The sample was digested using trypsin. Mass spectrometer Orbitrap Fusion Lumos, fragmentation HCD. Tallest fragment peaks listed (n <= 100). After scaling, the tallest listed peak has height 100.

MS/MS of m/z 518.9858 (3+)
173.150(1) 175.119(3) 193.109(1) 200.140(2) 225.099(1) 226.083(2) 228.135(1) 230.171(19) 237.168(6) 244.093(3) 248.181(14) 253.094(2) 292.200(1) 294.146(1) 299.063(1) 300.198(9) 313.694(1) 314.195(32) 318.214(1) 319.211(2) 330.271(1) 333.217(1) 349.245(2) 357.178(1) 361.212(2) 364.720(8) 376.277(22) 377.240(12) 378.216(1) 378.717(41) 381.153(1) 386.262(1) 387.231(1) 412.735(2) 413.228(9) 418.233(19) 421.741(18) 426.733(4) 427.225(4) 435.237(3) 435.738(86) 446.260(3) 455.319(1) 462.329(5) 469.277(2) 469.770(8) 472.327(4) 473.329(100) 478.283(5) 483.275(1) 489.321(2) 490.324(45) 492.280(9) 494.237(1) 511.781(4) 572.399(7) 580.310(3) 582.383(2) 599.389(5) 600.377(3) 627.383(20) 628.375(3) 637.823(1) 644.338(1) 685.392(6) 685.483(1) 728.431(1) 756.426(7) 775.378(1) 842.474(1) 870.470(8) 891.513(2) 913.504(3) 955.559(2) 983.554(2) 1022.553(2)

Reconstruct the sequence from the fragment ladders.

At charge 3+, a precursor m/z of 518.9858 gives a neutral mass of 1553.936 Da.

y series, C-terminal residue first, counted from water plus a proton (19.018):
y1 376.277: +357.259 = K(+229.16)
y2 473.329: +97.052 = P
y3 572.399: +99.070 = V
y4 685.483: +113.084 = L/I
Last y ion to MH+: 869.46 = a gap of unknown composition

From a start of one proton (1.007), the b ions read from the N-terminal end:
b1 377.240: +376.233 = F with the terminal +229.16
b2 490.324: +113.084 = L/I
b3 627.383: +137.059 = H
b4 756.426: +129.043 = E
b5 870.470: +114.044 = N
b6 983.554: +113.084 = L/I
(MH+ - H2O) less the final b ion: 553.38 = a gap of unknown composition

[+229.1629]-FLHENLVPK[+229.1629], calculated mass 1553.934 Da, is the peptide that was matched. The steps do not tell L from I, so the letters chosen there are not shown by the ladders.

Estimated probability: 99%
What each peak is: 200.14 int(NL-CO); 226.08 int(EN-H2O); 228.14 int(NL); 230.17 cleaved tag; 237.17 y2++; 244.09 int(EN); 314.20 b3++; 349.25 a1; 357.18 int(ENL); 376.28 y1; 377.24 b1; 378.72 b4++; 381.15 int(HEN); 426.73 b5-H2O++; 427.23 b5-NH3++; 435.74 b5++; 455.32 y2-H2O; 462.33 a2; 473.33 y2; 483.28 b6-H2O++; 490.32 b2; 492.28 b6++; 494.24 int(LHEN); 572.40 y3; 599.39 a3; 627.38 b3; 685.48 y4; 728.43 a4; 756.43 b4; 842.47 a5; 870.47 b5; 955.56 a6; 983.55 b6